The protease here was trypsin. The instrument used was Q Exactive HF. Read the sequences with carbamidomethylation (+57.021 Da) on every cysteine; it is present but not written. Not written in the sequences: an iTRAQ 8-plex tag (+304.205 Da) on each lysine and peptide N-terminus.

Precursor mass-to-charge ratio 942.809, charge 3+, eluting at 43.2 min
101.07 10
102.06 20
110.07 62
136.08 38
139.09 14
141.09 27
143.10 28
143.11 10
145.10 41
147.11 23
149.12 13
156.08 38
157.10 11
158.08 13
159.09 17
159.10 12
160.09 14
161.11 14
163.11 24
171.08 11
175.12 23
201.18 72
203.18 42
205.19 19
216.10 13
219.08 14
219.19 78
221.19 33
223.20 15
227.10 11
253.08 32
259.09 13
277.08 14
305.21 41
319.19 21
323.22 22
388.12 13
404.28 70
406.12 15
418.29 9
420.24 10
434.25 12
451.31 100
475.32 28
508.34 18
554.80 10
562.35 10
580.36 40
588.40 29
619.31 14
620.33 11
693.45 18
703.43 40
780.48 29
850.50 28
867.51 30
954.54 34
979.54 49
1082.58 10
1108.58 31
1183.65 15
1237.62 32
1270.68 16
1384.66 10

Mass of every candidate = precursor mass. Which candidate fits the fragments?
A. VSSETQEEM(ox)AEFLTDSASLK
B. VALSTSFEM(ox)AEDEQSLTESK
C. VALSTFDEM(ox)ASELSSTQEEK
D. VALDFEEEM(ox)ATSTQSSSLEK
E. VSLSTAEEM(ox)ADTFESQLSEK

VALDFEEEM(ox)ATSTQSSSLEK (D).

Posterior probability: 99%
Assigned peaks:
101.07,immonium Q
102.06,immonium E
404.28,b1+
434.25,y5++
451.31,y1+
475.32,b2+
562.35,y2-H2O+
580.36,y2+
588.40,b3+
693.45,y3+
703.43,b4+
780.48,y4+
850.50,b5+
867.51,y5+
954.54,y6+
979.54,b6+
1108.58,b7+
1183.65,y8+
1237.62,b8+
1270.68,y9+
1384.66,b9+